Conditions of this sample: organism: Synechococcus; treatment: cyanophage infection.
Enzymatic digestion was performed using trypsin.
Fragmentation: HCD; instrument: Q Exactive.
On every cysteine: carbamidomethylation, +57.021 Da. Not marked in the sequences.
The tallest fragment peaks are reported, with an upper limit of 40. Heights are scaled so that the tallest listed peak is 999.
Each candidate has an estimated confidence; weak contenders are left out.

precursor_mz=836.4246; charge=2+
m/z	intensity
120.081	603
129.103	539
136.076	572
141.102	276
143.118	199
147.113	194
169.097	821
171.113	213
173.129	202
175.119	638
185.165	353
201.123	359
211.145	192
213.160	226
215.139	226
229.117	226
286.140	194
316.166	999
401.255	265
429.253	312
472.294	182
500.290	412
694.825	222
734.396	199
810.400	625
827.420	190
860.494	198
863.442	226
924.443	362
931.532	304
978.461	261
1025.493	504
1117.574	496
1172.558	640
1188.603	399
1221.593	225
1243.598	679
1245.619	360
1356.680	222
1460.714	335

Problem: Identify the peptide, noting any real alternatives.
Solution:
* PAFLAFTNPTTNSYK	very strong

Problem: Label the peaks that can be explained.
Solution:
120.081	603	immonium F
129.103	539	y1-H2O+
136.076	572	immonium Y
141.102	276	a2+
143.118	199	unknown
147.113	194	y1+
169.097	821	b2+
171.113	213	unknown
173.129	202	unknown
175.119	638	unknown
185.165	353	unknown
201.123	359	unknown
211.145	192	unknown
213.160	226	unknown
215.139	226	unknown
229.117	226	unknown
286.140	194	unknown
316.166	999	b3+
401.255	265	a4+
429.253	312	b4+
472.294	182	a5+
500.290	412	b5+
694.825	222	unknown
734.396	199	unknown
810.400	625	y7+
827.420	190	precursor-H2O++
860.494	198	unknown
863.442	226	unknown
924.443	362	y8+
931.532	304	unknown
978.461	261	unknown
1025.493	504	y9+
1117.574	496	unknown
1172.558	640	y10+
1188.603	399	unknown
1221.593	225	unknown
1243.598	679	y11+
1245.619	360	unknown
1356.680	222	y12+
1460.714	335	unknown

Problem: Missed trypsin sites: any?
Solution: None present.

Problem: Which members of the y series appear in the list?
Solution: y1, y7, y8, y9, y10, y11 and y12.